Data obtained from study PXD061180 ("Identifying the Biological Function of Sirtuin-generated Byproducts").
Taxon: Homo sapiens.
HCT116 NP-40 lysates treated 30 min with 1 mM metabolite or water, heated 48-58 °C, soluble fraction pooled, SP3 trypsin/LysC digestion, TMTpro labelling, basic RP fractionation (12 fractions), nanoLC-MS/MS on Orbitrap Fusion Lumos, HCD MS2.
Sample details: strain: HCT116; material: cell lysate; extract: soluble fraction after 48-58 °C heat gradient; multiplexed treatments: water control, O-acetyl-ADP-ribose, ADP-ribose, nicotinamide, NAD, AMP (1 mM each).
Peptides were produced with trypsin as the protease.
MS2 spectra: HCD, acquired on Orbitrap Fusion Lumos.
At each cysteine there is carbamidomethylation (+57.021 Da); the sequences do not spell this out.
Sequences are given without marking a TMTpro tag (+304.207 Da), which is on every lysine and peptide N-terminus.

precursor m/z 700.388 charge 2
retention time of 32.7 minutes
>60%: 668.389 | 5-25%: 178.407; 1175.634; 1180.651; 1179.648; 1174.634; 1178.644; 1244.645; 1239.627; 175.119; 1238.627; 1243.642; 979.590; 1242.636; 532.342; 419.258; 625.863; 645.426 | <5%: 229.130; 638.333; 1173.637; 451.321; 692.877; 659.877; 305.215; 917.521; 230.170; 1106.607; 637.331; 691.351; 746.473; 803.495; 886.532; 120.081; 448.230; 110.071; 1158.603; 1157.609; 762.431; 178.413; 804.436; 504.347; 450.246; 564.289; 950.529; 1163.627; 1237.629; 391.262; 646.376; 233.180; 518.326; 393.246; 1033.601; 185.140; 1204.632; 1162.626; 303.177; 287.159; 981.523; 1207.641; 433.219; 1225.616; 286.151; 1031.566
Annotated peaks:
  175.119 y1+ +R
  303.177 y2+ +Q
  450.246 y3+ +F
  981.523 y8+
  419.258 b1+ +N
  532.342 b2+ +L
  645.426 b3+ +I
  746.473 b4+ +T
  803.495 b5+ +G
  950.529 b6+ +M[Oxidation]
  286.151 y2-NH3+
  433.219 y3-NH3+
  691.351 y6-CH4SO+
  804.436 y7-CH4SO+
  917.521 y8-CH4SO+
  886.532 b6-CH4SO+
  1033.601 b7-CH4SO+
  1207.641 b8-H2O+
  391.262 a1+
  504.347 a2+
  668.389 parent-CH4SO++
  120.081 imm. F
  305.215 cleaved tag
Sequence: NLITGM[Oxidation]FQR
Certainty: strong
Could also be: none
Elemental formula: C55[13C]7H103N15[15N]2O17S
Bonds covered: 8 of 8
Neutral mass: 1398.761 Da
Order taken from the database: none